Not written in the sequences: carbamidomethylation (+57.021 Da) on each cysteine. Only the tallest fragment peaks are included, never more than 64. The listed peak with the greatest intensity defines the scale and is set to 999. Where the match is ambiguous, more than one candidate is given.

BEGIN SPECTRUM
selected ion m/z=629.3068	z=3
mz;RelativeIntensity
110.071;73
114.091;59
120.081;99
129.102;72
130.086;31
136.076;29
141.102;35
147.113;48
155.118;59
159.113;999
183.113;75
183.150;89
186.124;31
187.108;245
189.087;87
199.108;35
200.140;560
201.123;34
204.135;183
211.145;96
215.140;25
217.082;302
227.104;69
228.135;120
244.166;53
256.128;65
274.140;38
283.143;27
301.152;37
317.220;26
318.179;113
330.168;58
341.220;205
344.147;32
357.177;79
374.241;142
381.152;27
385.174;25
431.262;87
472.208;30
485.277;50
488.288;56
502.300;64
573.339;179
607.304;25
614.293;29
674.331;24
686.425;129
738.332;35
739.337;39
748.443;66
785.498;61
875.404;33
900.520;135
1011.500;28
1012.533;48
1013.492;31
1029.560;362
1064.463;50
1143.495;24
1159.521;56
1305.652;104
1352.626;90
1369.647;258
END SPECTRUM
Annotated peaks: immonium H = 110.071 | y1-H2O = 129.102 | y1-NH3 = 130.086 | y1 = 147.113 | a2 = 159.113 | y2-H2O = 186.124 | b2 = 187.108 | y2 = 204.135 | b3-H2O = 256.128 | b3 = 274.140 | y3-NH3 = 301.152 | y3 = 318.179 | int(SEL) = 330.168 | int(HQD) = 381.152 | b4-H2O = 385.174 | y4 = 431.262 | y8 = 1013.492 | y9-NH3 = 1143.495
Likeliest peptide: SVSELPIM(+15.99)HQDW(+15.99)LNGK 30%; else SVSELPIM(+15.99)H(+15.99)QDWLNGK 5%; else other 65%
Localization is not certain.

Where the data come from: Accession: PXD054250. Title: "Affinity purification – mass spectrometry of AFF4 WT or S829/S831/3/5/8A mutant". Sample source (organism): Homo sapiens. Recorded for this sample: strain: HEK293T; material: cells; treatment: insulin; dose: 100 nM; time: 30 min; extract: anti-FLAG immunoprecipitation. Proteolysis: trypsin. The data come from Orbitrap Fusion Lumos. Charge deconvolution was applied to those fragments whose charge was readable.